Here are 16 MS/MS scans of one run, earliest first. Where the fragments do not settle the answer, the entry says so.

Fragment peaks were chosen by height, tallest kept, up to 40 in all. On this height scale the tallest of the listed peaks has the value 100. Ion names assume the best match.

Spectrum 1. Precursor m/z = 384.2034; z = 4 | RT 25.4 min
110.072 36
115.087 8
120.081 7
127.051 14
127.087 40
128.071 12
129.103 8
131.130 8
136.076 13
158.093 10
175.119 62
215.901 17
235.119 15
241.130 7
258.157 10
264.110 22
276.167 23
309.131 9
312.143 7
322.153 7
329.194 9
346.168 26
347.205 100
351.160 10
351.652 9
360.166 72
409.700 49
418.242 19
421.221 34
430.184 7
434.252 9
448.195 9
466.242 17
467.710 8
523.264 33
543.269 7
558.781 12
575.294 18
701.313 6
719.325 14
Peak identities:
110.072 → imm(H)
158.093 → y1-NH3
175.119 → y1
258.157 → y2-H2O
276.167 → y2
309.131 → b2
329.194 → y3-H2O
347.205 → y3
351.160 → b6-H2O^2+
351.652 → b6-NH3^2+
360.166 → b6^2+
409.700 → b7^2+
418.242 → y4
466.242 → b8^2+
523.264 → b9^2+
558.781 → b10^2+
701.313 → b6-H2O
719.325 → b6
Sequence: [+57.0215]-NHTATHVINAAATR [50%] / NH[+57.0215]TATHVINAAATR [20%]
Localization is not certain.
Precursor neutral mass: 1532.784 Da

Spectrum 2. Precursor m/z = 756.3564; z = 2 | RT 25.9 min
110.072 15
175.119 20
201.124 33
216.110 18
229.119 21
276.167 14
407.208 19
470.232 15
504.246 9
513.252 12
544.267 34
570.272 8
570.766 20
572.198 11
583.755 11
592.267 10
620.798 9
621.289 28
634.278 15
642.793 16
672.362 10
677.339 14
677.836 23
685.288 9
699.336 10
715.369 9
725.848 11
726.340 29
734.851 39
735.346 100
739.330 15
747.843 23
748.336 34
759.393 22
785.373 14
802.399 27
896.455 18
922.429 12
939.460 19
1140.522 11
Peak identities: -
Sequence: unknown
Precursor neutral mass: 1510.698 Da

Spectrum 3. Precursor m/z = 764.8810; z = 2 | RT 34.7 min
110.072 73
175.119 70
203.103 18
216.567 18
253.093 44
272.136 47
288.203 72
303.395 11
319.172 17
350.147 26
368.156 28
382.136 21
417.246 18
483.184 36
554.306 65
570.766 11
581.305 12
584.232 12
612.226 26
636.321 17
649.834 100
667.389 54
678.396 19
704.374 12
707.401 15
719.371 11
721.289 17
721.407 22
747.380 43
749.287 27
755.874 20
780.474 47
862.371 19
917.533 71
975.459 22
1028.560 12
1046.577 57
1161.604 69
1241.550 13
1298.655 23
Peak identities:
110.072 → imm(H)
175.119 → y1
203.103 → a2
253.093 → int. HD
288.203 → y2
350.147 → b3-H2O
368.156 → b3
382.136 → int. HDE
417.246 → y3
483.184 → b4
554.306 → y4
581.305 → y9^2+
584.232 → a5
612.226 → b5
649.834 → y10^2+
667.389 → y5
721.289 → a6
749.287 → b6
755.874 → precursor-H2O^2+
780.474 → y6
862.371 → b7
917.533 → y7
975.459 → b8
1028.560 → y8-H2O
1046.577 → y8
1161.604 → y9
1241.550 → b10
1298.655 → y10
Sequence: SE[+14.0157]HDEHLIHEIR [90%]
Precursor neutral mass: 1527.747 Da

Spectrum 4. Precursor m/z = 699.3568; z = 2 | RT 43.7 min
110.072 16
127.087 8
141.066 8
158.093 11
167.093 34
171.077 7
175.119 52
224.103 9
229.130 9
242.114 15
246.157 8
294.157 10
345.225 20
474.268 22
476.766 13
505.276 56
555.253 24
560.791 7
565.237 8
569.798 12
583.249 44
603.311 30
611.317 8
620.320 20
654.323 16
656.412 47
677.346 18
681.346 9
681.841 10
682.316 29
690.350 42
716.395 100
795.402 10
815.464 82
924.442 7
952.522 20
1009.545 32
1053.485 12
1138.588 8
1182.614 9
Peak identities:
110.072 → imm(H)
141.066 → b2-H2O
158.093 → y1-NH3
175.119 → y1
229.130 → y2-NH3
242.114 → b3-H2O
246.157 → y2
294.157 → int. H[+57.0215]V
345.225 → y3
474.268 → y4
505.276 → y8^2+
555.253 → a5
560.791 → y9-H2O^2+
565.237 → b5-H2O
569.798 → y9^2+
583.249 → b5
603.311 → y5
611.317 → y10-H2O^2+
620.320 → y10^2+
654.323 → a6
682.316 → b6
690.350 → precursor-H2O^2+
716.395 → y6
795.402 → b7
815.464 → y7
924.442 → b8
1009.545 → y8
1053.485 → b9
1138.588 → y9
Sequence: GTTEH[+57.0215]VIEEVAR [55%] / GTTE[+57.0215]HVIEEVAR [20%]
Localization is not certain.
Precursor neutral mass: 1396.699 Da

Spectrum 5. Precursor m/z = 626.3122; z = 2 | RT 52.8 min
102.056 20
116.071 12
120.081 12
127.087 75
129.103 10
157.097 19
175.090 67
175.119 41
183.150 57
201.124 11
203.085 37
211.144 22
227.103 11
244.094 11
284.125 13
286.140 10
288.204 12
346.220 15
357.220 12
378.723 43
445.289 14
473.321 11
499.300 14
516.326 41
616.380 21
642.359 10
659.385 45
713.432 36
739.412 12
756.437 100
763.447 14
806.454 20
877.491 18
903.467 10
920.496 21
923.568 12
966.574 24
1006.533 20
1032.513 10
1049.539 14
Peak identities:
102.056 → imm(E)
120.081 → imm(F)
175.090 → a2
175.119 → y1
203.085 → b2
473.321 → y4
642.359 → y5-NH3
659.385 → y5
806.454 → y6
903.467 → y7-NH3
920.496 → y7
1032.513 → y8-NH3
1049.539 → y8
Sequence: AMENFE[+57.0215]AVKR [85%]
Precursor neutral mass: 1250.610 Da

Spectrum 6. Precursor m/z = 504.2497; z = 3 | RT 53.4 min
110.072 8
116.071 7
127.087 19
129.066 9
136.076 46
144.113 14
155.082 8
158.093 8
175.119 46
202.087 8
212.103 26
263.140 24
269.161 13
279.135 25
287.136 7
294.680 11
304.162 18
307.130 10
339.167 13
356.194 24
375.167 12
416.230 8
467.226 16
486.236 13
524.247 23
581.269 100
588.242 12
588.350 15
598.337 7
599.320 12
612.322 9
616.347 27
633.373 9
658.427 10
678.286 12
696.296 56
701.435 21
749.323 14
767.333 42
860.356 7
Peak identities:
136.076 → imm(Y)
158.093 → y1-NH3
175.119 → y1
269.161 → int. PK[+43.0058]
287.136 → y2-NH3
304.162 → y2
339.167 → b3-NH3
356.194 → b3
375.167 → y7-H2O^2+
416.230 → int. PK[+43.0058]F
467.226 → y3
486.236 → b4-NH3
524.247 → y4
581.269 → y5
588.350 → a5
598.337 → b5-H2O
599.320 → b5-NH3
616.347 → b5
678.286 → y6-H2O
696.296 → y6
749.323 → y7-H2O
767.333 → y7
Sequence: SPK[+43.0058]FLQADGGYER [55%] / [+43.0058]-SPKFLQADGGYER [35%]
Localization is not certain.
Precursor neutral mass: 1509.727 Da

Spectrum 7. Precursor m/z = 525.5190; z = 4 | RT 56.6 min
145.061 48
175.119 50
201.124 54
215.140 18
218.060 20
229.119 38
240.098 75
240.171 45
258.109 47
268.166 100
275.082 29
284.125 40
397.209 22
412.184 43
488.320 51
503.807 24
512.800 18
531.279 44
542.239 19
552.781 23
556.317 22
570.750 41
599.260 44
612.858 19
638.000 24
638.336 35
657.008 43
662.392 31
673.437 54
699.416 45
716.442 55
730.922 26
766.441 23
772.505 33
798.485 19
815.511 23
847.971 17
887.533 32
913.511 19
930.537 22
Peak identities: -
Sequence: unassigned
Precursor neutral mass: 2098.047 Da

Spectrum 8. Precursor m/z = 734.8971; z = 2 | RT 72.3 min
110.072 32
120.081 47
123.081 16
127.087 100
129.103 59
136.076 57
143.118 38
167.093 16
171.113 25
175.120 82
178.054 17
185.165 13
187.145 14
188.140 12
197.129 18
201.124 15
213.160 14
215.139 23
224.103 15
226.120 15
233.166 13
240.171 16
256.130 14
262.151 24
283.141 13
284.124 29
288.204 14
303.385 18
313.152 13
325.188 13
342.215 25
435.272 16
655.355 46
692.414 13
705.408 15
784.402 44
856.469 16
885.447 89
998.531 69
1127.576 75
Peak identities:
120.081 → imm(F)
136.076 → imm(Y)
143.118 → a2
171.113 → b2
175.120 → y1
187.145 → int. LT-CO
197.129 → int. LT-H2O
215.139 → int. LT
288.204 → y2
325.188 → b3-NH3
342.215 → b3
435.272 → y3
655.355 → y5
784.402 → y6
885.447 → y7
998.531 → y8
1127.576 → y9
Sequence: VAK[+43.0058]ELTEGYFIR [90%]
Precursor neutral mass: 1467.780 Da

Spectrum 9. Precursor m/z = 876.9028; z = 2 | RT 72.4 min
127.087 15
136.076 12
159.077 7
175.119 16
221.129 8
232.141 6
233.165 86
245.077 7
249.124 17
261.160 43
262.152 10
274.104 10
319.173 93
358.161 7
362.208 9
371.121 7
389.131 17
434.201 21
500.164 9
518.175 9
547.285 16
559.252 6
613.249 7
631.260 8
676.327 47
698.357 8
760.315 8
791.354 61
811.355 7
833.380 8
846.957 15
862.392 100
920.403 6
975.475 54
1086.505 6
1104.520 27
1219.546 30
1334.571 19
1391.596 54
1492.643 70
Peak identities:
159.077 → int. TG
175.119 → y1
221.129 → int. FT-CO
233.165 → a2
245.077 → int. DE
249.124 → int. FT
261.160 → b2
262.152 → y2
274.104 → int. TGD
358.161 → int. DEL
362.208 → b3
389.131 → int. TGDD
434.201 → y3
547.285 → y4
676.327 → y5
760.315 → b7-H2O
791.354 → y6
811.355 → y14-H2O^2+
862.392 → y7
975.475 → y8
1086.505 → y9-H2O
1104.520 → y9
1219.546 → y10
1334.571 → y11
1391.596 → y12
1492.643 → y13
Sequence: IFTGDDELADELD[+57.0215]SR [50%]
Precursor neutral mass: 1751.791 Da

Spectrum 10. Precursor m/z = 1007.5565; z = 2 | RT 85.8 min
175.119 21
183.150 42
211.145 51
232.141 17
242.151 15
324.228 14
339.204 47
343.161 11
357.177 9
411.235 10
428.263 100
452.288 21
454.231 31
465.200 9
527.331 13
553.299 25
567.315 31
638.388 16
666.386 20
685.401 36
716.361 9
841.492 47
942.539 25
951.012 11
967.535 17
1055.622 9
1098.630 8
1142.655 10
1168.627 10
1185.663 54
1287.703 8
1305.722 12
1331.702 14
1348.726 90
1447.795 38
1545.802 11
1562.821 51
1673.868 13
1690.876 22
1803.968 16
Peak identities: -
Sequence: none found
Precursor neutral mass: 2013.098 Da

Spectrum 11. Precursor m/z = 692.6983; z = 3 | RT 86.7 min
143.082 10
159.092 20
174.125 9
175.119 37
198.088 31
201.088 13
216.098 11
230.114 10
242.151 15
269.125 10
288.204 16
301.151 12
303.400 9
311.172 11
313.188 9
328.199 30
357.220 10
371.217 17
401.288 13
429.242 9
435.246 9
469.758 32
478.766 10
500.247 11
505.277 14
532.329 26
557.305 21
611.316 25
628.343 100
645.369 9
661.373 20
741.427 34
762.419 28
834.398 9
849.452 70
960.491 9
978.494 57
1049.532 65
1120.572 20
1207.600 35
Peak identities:
143.082 → int. AA
175.119 → y1
198.088 → int. QS-H2O
201.088 → int. AE
216.098 → int. QS
230.114 → int. TQ
242.151 → int. IQ
288.204 → y2
301.151 → int. TQA
313.188 → int. QAI
401.288 → y3
435.246 → b7^2+
532.329 → y4
661.373 → y5
762.419 → y6
849.452 → y7
960.491 → y8-H2O
978.494 → y8
1049.532 → y9
1120.572 → y10
1207.600 → y11
Sequence: VK[+100.0160]TQAIQSAAESTEMLLR [90%]
Precursor neutral mass: 2075.073 Da

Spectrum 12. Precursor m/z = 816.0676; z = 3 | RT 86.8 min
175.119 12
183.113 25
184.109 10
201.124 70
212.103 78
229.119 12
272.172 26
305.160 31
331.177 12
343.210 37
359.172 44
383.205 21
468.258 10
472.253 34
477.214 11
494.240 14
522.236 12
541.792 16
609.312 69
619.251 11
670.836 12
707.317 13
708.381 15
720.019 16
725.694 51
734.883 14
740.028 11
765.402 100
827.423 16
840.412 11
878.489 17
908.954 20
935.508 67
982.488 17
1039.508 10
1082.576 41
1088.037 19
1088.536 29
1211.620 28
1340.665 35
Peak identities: -
Sequence: no reliable match
Precursor neutral mass: 2445.181 Da

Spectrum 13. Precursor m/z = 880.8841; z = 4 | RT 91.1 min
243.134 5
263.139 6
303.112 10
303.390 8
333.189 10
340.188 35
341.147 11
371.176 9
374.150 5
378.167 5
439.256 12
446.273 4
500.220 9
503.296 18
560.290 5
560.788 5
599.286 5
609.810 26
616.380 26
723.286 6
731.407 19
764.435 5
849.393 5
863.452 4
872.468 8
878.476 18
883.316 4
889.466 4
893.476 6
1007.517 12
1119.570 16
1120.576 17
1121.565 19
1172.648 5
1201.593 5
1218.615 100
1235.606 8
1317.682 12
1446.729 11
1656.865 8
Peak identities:
243.134 → int. IE
263.139 → b2
303.112 → int. AC[+57.0215]A
333.189 → y3
340.188 → int. PIE
341.147 → int. PNE
371.176 → int. C[+57.0215]PI
374.150 → int. AC[+57.0215]AA
378.167 → b3
439.256 → int. PIEV
446.273 → y4
500.220 → int. C[+57.0215]PIE
503.296 → y5
609.810 → y11^2+
616.380 → y6
723.286 → b6
731.407 → y7
878.476 → y8
883.316 → b7
1007.517 → y9
1121.565 → y10
1201.593 → y11-NH3
1218.615 → y11
1317.682 → y12
1446.729 → y13
1656.865 → y15
Sequence: YVDEDTC[+57.0215]TGC[+57.0215]GAC[+57.0215]AAAC[+57.0215]PIEVPNEFDLGLGTR as its M+2 isotope [99%]
Precursor neutral mass: 3519.507 Da (M+2 peak)

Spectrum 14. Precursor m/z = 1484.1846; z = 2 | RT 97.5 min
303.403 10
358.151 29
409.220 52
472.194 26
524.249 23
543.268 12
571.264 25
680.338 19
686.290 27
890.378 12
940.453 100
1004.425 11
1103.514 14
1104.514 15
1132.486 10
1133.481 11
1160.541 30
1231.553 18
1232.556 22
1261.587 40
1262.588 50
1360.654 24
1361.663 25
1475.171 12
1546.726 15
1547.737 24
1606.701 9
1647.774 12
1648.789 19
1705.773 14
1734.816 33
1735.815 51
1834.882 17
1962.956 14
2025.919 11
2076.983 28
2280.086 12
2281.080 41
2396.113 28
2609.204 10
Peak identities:
358.151 → b3
409.220 → y3
472.194 → b4
524.249 → y4
543.268 → a5
571.264 → b5
680.338 → y6
686.290 → b6
890.378 → b8
940.453 → y8
1004.425 → b9
1103.514 → y9
1104.514 → y9 isotope
1132.486 → b10
1133.481 → b10 isotope
1160.541 → y10
1231.553 → b11
1232.556 → b11 isotope
1261.587 → y11
1262.588 → y11 isotope
1360.654 → y12
1361.663 → y12 isotope
1546.726 → y13
1547.737 → y13 isotope
1647.774 → y14
1648.789 → y14 isotope
1734.816 → y15
1735.815 → y15 isotope
2025.919 → b18
2280.086 → y20
2281.080 → y20 isotope
Sequence: GHYNVN[+0.9840]GFNQVSTWVTGYPYGVDFSR as its M+2 isotope [90%]
Precursor neutral mass: 2966.355 Da (M+2 peak)

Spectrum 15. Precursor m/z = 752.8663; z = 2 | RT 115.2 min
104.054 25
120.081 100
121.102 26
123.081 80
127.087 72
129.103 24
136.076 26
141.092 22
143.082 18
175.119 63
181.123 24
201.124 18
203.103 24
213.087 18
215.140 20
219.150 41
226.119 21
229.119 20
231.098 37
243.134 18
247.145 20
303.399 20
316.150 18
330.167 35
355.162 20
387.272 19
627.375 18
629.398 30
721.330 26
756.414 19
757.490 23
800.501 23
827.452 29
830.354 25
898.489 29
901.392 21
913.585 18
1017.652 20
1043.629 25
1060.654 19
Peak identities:
104.054 → imm(M)
143.082 → b2
226.119 → b3-H2O
355.162 → b4-H2O
830.354 → b8
901.392 → b9
Sequence: AATEEAAE[+57.0215]ALIDML [20%] / AATEE[+57.0215]AAEALIDML [20%]
Localization is not certain.
Precursor neutral mass: 1503.718 Da

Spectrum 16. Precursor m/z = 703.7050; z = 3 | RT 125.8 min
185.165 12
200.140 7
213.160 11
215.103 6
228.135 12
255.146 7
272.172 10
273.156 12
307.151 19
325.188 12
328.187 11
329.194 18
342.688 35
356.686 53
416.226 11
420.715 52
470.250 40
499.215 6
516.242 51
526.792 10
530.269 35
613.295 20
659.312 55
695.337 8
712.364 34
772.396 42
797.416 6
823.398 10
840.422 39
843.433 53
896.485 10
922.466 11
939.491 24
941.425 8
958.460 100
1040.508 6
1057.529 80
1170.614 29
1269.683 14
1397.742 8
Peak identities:
185.165 → int. VL-CO
200.140 → int. VQ-CO
213.160 → int. VL
215.103 → int. VD
228.135 → int. VQ
255.146 → b2-H2O
272.172 → y2
273.156 → b2
307.151 → b5^2+
325.188 → int. PVQ
328.187 → int. LVD
329.194 → y3
356.686 → b6^2+
416.226 → y4
420.715 → b7^2+
470.250 → b8^2+
499.215 → b4-NH3
516.242 → b4
526.792 → b9^2+
530.269 → y5
613.295 → b5
659.312 → y6
695.337 → b6-NH3
712.364 → b6
772.396 → y7
823.398 → b7-NH3
840.422 → b7
843.433 → y8
922.466 → b8-NH3
939.491 → b8
941.425 → y9-NH3
958.460 → y9
1040.508 → y10-NH3
1057.529 → y10
1170.614 → y11
1269.683 → y12
1397.742 → y13
Sequence: [+43.0058]-TKENPVQVLVDALENSGPR [85%]
Precursor neutral mass: 2108.093 Da

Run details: Organism: Methanococcus maripaludis. Digested with trypsin. How were the spectra acquired? On Q Exactive, using HCD.